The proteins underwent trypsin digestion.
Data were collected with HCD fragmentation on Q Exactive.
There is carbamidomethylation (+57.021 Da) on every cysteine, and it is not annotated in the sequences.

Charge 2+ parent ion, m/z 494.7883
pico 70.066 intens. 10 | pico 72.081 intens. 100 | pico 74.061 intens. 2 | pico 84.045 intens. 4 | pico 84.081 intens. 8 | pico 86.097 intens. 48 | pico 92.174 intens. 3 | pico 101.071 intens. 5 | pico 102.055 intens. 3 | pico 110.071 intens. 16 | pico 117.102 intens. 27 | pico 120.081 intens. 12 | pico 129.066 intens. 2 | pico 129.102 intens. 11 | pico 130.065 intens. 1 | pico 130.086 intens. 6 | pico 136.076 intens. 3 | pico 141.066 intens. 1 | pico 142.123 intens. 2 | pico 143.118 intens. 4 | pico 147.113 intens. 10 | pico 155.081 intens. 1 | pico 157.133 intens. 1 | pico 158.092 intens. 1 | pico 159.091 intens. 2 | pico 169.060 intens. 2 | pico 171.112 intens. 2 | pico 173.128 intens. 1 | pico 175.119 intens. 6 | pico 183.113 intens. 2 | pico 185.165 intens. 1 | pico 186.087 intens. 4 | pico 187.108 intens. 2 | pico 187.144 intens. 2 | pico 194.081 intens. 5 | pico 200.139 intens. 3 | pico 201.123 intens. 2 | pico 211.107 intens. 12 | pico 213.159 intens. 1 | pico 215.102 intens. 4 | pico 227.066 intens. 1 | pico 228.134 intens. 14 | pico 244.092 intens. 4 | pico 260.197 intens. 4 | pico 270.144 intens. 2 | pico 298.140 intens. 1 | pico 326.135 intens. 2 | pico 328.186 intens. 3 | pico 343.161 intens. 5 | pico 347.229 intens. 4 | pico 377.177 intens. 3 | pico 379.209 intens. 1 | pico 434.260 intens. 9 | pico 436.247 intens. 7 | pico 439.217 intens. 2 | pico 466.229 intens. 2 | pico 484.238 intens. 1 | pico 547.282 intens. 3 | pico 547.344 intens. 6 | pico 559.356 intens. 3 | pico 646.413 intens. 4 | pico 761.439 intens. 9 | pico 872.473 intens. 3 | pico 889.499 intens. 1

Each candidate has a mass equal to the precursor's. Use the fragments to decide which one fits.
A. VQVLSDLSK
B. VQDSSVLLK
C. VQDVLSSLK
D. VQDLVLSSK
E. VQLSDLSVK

VQDVLSSLK, labeled C.

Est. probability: 99%
Annotation:
* 72.081 = Imm-V
* 86.097 = Imm-L/I
* 228.134 = b2
* 211.107 = b2-NH3
* 129.102 = y1-H2O
* 147.113 = y1
* 761.439 = y7
* 434.260 = y4
* 84.081 = Imm-K-NH3
* 436.247 = y8-H2O²⁺
* 130.086 = y1-NH3
* 547.344 = y5
* 101.071 = Imm-Q
* 343.161 = b3
* 215.102 = int. DV
* 260.197 = y2
* 84.045 = Imm-Q-NH3
* 244.092 = int. QD
* 347.229 = y3
* 646.413 = y6
* 200.139 = a2
* 328.186 = int. DVL
* 872.473 = y8-NH3
* 183.113 = int. LS-H2O
* 201.123 = int. LS
* 326.135 = b3-NH3
* 187.108 = int. DV-CO
* 185.165 = int. VL-CO
* 889.499 = y8
* 173.128 = int. LS-CO
* 213.159 = int. VL